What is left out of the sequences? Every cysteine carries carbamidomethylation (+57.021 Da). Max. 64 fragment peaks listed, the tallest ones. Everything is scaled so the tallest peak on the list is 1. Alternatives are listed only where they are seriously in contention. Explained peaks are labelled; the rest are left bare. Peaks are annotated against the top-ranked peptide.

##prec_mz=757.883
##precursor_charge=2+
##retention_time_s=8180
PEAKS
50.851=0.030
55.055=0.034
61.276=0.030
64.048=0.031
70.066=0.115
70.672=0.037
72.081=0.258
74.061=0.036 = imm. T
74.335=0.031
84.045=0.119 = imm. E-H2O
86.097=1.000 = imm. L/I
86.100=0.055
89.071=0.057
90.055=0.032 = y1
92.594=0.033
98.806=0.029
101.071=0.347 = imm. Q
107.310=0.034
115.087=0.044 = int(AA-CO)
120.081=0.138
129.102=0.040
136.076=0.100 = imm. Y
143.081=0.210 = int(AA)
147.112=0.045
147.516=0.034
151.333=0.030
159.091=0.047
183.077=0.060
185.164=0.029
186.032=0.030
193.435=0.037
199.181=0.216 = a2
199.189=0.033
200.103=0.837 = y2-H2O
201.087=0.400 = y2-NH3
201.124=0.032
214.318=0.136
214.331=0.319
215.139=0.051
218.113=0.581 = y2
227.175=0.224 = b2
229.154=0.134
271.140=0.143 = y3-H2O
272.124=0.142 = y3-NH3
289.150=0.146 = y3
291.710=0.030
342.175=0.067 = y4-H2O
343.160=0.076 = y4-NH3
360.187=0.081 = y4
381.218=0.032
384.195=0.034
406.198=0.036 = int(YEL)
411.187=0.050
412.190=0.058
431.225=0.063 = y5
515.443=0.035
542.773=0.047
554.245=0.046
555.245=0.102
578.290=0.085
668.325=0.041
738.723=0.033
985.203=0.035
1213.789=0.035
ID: LLGTYMYELAAAQA (prob. 0.90)
Theoretical neutral mass: 1513.7487 Da
Protein: Glutamate carboxypeptidase (CNAG_00176, J9VDE9)
Protein positions: 463-476
Stretches of unproven order: G3-L9

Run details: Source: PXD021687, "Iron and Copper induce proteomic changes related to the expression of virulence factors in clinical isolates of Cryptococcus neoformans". The sample was taken from Cryptococcus neoformans VNI. Experimental condition: strain: clinical isolate 2807 (VNI); material: cytoplasmic protein extract of yeast cells; medium: minimal medium. Digestion protease: trypsin. MS used: Q Exactive HF.